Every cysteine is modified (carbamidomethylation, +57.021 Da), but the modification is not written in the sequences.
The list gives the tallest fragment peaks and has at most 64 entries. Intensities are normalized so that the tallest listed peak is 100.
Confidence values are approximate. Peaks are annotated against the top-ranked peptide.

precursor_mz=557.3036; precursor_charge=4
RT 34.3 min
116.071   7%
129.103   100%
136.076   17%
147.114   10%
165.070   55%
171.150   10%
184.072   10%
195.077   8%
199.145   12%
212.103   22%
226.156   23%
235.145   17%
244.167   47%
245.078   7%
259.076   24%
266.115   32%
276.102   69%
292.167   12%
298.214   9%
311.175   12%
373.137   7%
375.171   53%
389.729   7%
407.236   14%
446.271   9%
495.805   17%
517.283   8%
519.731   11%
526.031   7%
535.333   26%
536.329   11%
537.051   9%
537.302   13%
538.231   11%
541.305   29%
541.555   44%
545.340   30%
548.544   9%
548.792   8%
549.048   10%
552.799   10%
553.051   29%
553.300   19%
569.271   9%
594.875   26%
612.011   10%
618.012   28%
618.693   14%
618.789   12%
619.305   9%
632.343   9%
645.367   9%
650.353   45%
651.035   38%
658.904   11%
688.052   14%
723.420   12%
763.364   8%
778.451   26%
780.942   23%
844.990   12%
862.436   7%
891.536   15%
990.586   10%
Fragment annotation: y1 at 147.11; y2 at 244.17; y3 at 407.24; y4 at 535.33; y5 at 650.35; y6 at 778.45; y6++ at 389.73; y7 at 891.54; y7++ at 446.27; y8++ at 495.81; y9++ at 545.34; y10++ at 594.88; y11++ at 658.90; y12++ at 723.42; y13++ at 780.94; y14++ at 844.99; y15+++ at 618.01; y16+++ at 651.04; b2 at 276.10; b3 at 375.17; b4 at 538.23; b8++ at 519.73; b9++ at 569.27; y1-H2O at 129.10; y2-H2O at 226.16; y5-H2O at 632.34; y9-H2O++ at 536.33; b2-CH4SO at 212.10; b2-NH3 at 259.08; b3-CH4SO at 311.18; prec-CH4SO++++ at 541.31; prec-H2O++++ at 552.80; prec-NH3++++ at 553.05; int VV-CO at 171.15; int VV at 199.15; int DE at 245.08; int YK at 292.17; int VVV at 298.21; int DEQ at 373.14; Imm-Y at 136.08; prec-CH4SO++++ 13C at 541.56; prec-NH3++++ 13C at 553.30
Peptide: M[Oxidation]QVYKDEQVVVIKDKYPK
Certainty: near certain
Mods: oxidation on M1
Molecular formula: C101H164N24O30S
Theoretical neutral mass: 2225.1766 Da
Precursor mass error: +3.9 ppm
Share of listed intensity explained: 77%
Backbone bonds with an ion: 16 of 17
Precursor neutral mass: 2225.185 Da

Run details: The sample is from Homo sapiens. Proteins were cut into peptides with trypsin. Fragmentation technique: HCD.